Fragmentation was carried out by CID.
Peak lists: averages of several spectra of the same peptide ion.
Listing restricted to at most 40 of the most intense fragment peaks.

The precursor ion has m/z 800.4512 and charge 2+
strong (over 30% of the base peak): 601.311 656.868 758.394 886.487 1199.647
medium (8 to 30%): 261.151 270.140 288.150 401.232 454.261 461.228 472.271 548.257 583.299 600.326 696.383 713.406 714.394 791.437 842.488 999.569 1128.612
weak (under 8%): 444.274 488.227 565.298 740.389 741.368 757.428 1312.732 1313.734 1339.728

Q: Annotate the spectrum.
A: 261.15 = y2; 270.14 = b3-H2O; 288.15 = b3; 401.23 = b4; 444.27 = a5; 454.26 = b5-H2O; 461.23 = y4; 472.27 = b5; 548.26 = y5; 583.30 = b6-H2O; 600.33 = y11 2+; 601.31 = b6; 656.87 = y12 2+; 696.38 = b7-H2O; 713.41 = y13 2+; 714.39 = b7; 740.39 = y7-H2O; 741.37 = y7-NH3; 758.39 = y7; 791.44 = p-H2O 2+; 842.49 = b8; 886.49 = y8; 999.57 = y9; 1128.61 = y10; 1199.65 = y11; 1312.73 = y12; 1313.73 = y12 iso1; 1339.73 = b13

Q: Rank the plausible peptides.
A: SSIIAELKPLSAENK
Probability: 99%

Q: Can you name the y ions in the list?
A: y2, y4, y5, y7, y8, y9, y10, y11, y12 and y13.

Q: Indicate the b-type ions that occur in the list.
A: b3, b4, b5, b6, b7, b8 and b13.

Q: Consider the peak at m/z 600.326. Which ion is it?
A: The signal at m/z 600.326 corresponds to y11 2+, namely the last 11 residues (AELKPLSAENK), charge 2+.